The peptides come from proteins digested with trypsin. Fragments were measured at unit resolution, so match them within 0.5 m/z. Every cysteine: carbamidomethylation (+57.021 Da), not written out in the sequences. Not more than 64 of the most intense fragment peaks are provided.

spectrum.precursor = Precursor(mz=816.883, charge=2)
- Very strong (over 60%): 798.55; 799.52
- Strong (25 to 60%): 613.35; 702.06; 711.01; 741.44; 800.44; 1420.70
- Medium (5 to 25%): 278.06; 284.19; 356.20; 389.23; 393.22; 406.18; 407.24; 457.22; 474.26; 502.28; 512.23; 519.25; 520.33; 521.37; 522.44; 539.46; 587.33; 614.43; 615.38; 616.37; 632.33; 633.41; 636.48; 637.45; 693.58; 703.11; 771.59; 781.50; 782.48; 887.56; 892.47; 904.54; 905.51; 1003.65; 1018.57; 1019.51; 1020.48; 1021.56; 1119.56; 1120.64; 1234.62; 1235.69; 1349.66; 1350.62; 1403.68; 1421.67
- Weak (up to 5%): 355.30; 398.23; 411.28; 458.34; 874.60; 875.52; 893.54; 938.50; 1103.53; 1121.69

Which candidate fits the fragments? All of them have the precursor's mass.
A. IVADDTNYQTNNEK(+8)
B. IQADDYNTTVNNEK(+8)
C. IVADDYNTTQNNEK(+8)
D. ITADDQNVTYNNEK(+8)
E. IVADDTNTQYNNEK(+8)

The peptide is IVADDTNYQTNNEK(+8) (A). How many b and y ions match? 16 for A, 7 for B, 12 for C, 8 for D and 13 for E.

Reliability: confident, 99%
Assignments: y3 (398.23); y4 (512.23); y5 (613.35); y6 (741.44); y7 (904.54); y8 (1018.57); y9 (1119.56); y10 (1234.62); y12 (1420.70); y12(2+) (711.01); b6 (615.38); b8 (892.47); b9 (1020.48); y7-NH3 (887.56); y12-NH3 (1403.68); y12-H2O(2+) (702.06); b8-H2O (874.60); b8-NH3 (875.52); b9-NH3 (1003.65); b10-H2O (1103.53); a6 (587.33); y11 or b12 (1349.66); y5 isotope (614.43); b8 isotope (893.54); y7 isotope (905.51); y8 isotope (1019.51); b9 isotope (1021.56); y9 isotope (1120.64); y12 isotope (1421.67)